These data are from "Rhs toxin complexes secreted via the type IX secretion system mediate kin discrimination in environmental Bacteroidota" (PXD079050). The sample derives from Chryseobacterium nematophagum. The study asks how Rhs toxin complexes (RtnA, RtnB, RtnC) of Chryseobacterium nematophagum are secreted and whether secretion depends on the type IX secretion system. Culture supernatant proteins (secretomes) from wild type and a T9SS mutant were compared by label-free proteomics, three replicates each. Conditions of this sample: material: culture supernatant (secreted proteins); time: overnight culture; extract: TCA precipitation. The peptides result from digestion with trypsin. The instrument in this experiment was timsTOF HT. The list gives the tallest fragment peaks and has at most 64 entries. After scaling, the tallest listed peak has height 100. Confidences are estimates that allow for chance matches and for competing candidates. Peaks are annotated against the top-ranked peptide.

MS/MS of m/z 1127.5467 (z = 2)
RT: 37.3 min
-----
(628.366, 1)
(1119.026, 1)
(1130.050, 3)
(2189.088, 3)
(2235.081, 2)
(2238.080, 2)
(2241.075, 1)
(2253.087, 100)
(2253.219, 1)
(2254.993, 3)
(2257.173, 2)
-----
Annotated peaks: nothing assigned
Top hit: unidentified